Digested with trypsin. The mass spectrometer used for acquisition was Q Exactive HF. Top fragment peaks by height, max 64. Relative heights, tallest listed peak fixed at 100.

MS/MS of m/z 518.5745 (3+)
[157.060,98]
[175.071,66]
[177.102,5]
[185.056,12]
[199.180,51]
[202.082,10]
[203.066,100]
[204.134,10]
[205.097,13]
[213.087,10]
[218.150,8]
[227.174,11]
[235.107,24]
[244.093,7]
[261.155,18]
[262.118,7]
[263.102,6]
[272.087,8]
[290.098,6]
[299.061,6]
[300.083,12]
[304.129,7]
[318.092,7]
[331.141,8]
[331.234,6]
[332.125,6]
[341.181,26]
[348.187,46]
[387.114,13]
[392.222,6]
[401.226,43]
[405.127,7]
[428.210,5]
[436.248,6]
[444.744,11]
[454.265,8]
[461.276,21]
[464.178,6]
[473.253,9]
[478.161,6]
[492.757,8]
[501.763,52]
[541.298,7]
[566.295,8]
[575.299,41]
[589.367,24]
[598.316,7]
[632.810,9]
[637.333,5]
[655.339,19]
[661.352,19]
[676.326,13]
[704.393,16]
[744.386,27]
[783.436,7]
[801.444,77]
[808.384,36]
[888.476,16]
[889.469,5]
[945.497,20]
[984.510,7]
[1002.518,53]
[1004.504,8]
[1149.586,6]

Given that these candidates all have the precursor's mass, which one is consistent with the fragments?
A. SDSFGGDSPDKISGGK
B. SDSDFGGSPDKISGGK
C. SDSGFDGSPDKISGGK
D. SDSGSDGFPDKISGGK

The answer is B, SDSDFGGSPDKISGGK.

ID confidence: near certain, 99%
Fragment annotation: a2 at 175.071; FG-CO internal at 177.102; b2-H2O at 185.056; GGS internal at 202.082; b2 at 203.066; y2 at 204.134; FG internal at 205.097; PD internal at 213.087; DF-CO internal at 235.107; y3 at 261.155; FGG internal at 262.118; DF internal at 263.102; b3-H2O at 272.087; b3 at 290.098; DSD-H2O internal at 300.083; DSD internal at 318.092; PDK internal at 341.181; y4 at 348.187; b4-H2O at 387.114; y8-H2O++ at 392.222; y8++ at 401.226; b4 at 405.127; SPDK internal at 428.210; y9++ at 444.744; PDKI internal at 454.265; y5 at 461.276; y10++ at 473.253; y11-H2O++ at 492.757; y11++ at 501.763; PDKIS internal at 541.298; y12-H2O++ at 566.295; y12++ at 575.299; y6 at 589.367; PDKISG internal at 598.316; y13++ at 632.810; y14++ at 676.326; y7 at 704.393; y8-H2O at 783.436; y8 at 801.444; y9 at 888.476; y10 at 945.497; y11-H2O at 984.510; y11 at 1002.518; y12 at 1149.586